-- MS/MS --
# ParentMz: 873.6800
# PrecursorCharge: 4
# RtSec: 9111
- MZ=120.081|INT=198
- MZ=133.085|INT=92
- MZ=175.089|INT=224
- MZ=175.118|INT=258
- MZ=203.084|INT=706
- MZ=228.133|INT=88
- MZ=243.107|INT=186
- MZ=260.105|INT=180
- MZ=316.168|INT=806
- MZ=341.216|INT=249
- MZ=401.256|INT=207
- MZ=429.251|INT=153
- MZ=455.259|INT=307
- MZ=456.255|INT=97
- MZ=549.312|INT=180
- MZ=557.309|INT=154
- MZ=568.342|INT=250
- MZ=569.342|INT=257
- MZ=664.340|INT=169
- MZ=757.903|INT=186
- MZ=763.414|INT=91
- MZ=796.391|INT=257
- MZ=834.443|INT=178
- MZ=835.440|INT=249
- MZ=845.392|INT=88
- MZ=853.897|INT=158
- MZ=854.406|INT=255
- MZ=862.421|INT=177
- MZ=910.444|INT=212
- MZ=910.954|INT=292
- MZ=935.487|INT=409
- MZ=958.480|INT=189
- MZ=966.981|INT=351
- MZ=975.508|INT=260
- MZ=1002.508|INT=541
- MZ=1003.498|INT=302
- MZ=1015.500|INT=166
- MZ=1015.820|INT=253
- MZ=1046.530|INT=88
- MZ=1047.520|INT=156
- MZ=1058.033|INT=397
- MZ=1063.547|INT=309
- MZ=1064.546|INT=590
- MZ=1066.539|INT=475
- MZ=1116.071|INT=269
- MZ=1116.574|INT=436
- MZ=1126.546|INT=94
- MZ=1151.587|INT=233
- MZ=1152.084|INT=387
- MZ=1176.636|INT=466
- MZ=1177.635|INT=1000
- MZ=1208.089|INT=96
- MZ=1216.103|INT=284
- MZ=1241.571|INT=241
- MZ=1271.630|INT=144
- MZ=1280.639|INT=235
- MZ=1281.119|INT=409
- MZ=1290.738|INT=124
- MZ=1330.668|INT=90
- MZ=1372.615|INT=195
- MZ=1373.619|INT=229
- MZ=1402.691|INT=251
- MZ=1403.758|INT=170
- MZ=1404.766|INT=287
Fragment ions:
y1 +R 175.118
y7 862.421
y8 +L 975.508
y13++ 796.391
y14++ +D 853.897
y15++ +I 910.444
y16++ +L 966.981
y17++ +A 1002.508
y18++ +Q 1066.539
y19++ +V 1116.071
y20++ +A 1151.587
y21++ +E 1216.103
y22++ +E 1280.639
b2 +MA 203.084
b3 +L 316.168
b4 +I 429.251
b5 +Q 557.309
y7-NH3 845.392
y8-NH3 958.480
y22-H2O++ 1271.630
a2 175.089
a4 401.256
y14++ M+1 854.406
y15++ M+1 910.954
y19++ M+1 1116.574
y20++ M+1 1152.084
Peptide call: MALIQMGSVEEAVQALIDLHNHDLGENHHLR with an M+1 precursor (more likely than not, 70%); else MALIQ[Deamidated]MGSVEEAVQALIDLHNHDLGENHHLR (less likely, 15%)
Deamidation and a 13C precursor both add about 1 Da.
Protein match: Polypyrimidine tract-binding protein 1 (PTBP1, P26599)
Protein positions: 519-549
Organism: Homo sapiens

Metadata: The analysed material came from Homo sapiens. Sample conditions: run type: fraction series; strain: HEK293; material: cells; dose: 1 mg peptide; fraction: 03. The protein sample was treated with trypsin for digestion. How were the ions fragmented? By HCD.